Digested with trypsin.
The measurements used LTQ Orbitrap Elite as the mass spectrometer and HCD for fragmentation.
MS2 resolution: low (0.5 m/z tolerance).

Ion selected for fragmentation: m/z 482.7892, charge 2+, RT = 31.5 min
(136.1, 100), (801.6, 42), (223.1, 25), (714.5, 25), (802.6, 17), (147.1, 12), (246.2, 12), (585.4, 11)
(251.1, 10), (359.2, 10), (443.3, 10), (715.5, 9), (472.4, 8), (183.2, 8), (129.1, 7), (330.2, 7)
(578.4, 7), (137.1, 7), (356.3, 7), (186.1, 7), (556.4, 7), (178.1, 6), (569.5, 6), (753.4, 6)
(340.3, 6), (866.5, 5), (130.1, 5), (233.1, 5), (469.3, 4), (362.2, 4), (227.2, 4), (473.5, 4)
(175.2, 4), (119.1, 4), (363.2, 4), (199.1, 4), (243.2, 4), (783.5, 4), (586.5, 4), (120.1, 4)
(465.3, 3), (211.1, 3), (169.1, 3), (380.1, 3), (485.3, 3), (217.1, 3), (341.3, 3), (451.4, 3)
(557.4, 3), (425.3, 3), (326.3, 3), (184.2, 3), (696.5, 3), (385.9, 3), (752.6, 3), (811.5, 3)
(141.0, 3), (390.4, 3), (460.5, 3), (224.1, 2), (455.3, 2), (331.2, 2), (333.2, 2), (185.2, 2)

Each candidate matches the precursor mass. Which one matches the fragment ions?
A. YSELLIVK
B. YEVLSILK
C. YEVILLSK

A: YSELLIVK.

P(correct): 99%
Peak annotations: 129.1 y1-H2O, 147.1 y1, 223.1 a2, 233.1 b2-H2O, 246.2 y2, 251.1 b2, 359.2 y3, 362.2 b3-H2O, 380.1 b3, 455.3 y4-NH3, 472.4 y4, 585.4 y5, 586.5 y5 iso1, 696.5 y6-H2O, 714.5 y6, 715.5 y6 iso1, 783.5 y7-H2O, 801.6 y7, 802.6 y7 iso1